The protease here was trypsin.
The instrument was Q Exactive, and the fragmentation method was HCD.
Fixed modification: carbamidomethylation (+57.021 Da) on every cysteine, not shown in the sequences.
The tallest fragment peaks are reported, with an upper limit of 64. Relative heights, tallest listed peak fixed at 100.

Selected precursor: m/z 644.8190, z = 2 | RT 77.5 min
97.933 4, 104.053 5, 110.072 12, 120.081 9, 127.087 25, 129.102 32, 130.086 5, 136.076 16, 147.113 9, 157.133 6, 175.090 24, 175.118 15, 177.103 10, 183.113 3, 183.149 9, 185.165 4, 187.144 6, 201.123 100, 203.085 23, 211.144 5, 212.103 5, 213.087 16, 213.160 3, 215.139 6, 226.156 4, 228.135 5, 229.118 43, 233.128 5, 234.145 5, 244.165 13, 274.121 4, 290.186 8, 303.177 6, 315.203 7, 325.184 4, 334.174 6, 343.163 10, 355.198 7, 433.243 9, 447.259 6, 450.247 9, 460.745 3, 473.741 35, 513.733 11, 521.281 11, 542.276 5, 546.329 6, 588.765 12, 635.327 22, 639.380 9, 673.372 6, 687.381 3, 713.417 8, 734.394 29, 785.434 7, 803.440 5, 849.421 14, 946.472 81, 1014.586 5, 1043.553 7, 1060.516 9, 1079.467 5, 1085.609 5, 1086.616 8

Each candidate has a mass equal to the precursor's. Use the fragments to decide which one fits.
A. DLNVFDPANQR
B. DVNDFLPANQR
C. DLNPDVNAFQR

Answer: C (DLNPDVNAFQR). Looking at matched b and y ions, we get 7 for A, 2 for B and 12 for C.

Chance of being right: 99%
Fragment assignments: 175.118: y1 | 303.177: y2 | 450.247: y3 | 521.281: y4 | 635.327: y5 | 734.394: y6 | 849.421: y7 | 946.472: y8 | 473.741: y8^2 | 1060.516: y9 | 229.118: b2 | 343.163: b3 | 201.123: a2 | 212.103: internal NP | 213.087: internal PD | 228.135: internal LN | 325.184: internal LNP | 120.081: F immonium